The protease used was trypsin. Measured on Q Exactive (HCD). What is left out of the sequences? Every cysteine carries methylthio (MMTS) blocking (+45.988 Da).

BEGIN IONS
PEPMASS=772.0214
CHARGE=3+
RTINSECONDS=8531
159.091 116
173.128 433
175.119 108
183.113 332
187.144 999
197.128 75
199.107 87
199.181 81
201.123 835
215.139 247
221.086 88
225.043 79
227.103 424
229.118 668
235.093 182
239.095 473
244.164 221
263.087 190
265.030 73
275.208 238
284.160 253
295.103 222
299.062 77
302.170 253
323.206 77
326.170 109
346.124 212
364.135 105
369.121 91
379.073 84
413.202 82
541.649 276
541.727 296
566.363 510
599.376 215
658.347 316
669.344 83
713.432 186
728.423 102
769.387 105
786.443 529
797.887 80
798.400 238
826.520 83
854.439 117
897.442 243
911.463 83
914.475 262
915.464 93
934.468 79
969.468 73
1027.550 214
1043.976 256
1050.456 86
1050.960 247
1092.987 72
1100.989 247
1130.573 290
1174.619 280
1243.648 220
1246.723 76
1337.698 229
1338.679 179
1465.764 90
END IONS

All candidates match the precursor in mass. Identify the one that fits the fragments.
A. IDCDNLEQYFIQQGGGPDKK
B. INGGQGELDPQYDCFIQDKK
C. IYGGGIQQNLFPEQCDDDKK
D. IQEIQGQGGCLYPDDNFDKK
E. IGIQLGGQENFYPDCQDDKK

Answer: A
b and y ions with a match: 13 for A, 4 for B, 2 for C, 5 for D and 2 for E.

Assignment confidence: firm
Assignments: 201.123 (a2) | 229.118 (b2) | 275.208 (y2) | 379.073 (int CDN) | 658.347 (y7) | 669.344 (y12^2+) | 769.387 (y8-NH3) | 797.887 (y14^2+) | 854.439 (y15^2+) | 897.442 (y9-NH3) | 911.463 (y16^2+) | 914.475 (y9) | 1027.550 (y10) | 1100.989 (y19^2+) | 1174.619 (y11) | 1337.698 (y12) | 1465.764 (y13)